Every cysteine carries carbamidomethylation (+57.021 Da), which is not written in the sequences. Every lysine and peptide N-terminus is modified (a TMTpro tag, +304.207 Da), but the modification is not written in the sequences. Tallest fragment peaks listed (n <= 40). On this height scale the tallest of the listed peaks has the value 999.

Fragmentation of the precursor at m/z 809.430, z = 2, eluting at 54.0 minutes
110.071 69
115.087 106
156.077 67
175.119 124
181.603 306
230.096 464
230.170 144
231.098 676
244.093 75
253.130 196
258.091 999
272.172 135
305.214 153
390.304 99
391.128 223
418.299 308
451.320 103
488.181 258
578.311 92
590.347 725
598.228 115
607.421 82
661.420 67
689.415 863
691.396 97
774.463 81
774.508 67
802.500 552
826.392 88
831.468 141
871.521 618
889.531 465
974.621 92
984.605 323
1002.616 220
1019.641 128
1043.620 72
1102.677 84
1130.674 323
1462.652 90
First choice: LGDVISIQPCPD 0.99
Mods: only the fixed ones
Bond coverage: 9 of 11
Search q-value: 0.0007
Protein match: Transitional endoplasmic reticulum ATPase (Vcp, Q01853)
Position in protein: 96-107
Observed mass: 1616.845 Da
Residues whose order the peaks leave open: G2-D3, P11-D12
Identified fragments:
PC-CO internal	230.10
y2	231.10
PC internal	258.09
intact tag	305.21
a1	390.30
y3	391.13
b1	418.30
y4	488.18
b3	590.35
y5-H2O	598.23
a4	661.42
b4	689.42
a5	774.51
b5	802.50
b6-H2O	871.52
b6	889.53
a7	974.62
b7-H2O	984.61
b7	1002.62
a8	1102.68
b8	1130.67

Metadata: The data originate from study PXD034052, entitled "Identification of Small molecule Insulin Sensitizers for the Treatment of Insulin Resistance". Biological source: Mus musculus. Enzymatic digestion was performed using trypsin. Mass spectrometer Orbitrap Eclipse, fragmentation HCD.